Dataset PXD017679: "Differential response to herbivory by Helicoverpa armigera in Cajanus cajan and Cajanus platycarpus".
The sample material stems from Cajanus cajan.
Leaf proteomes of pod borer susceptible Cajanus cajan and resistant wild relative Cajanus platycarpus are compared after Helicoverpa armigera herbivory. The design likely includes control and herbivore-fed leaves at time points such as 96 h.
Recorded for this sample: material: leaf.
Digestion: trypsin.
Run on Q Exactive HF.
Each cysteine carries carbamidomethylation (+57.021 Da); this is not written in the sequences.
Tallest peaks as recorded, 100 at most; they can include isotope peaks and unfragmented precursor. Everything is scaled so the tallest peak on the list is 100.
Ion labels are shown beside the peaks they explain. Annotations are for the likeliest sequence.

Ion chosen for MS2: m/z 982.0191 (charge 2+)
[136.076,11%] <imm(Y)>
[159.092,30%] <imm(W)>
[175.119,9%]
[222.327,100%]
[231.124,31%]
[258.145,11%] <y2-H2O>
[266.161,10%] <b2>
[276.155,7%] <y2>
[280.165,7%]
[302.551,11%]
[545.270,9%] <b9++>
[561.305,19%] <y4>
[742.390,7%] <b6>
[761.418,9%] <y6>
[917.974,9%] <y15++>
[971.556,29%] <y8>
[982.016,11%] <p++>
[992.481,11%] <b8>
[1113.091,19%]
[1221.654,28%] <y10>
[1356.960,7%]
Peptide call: KHSEFISYPISLWVEK
Confidence: confident
Elemental formula: C94H139N21O25
Theoretical neutral mass: 1962.0251 Da
Organism: Cajanus cajan
Order not shown by the fragments: S3-I6, S7-Y8, S11-L12, W13-V14, E15-K16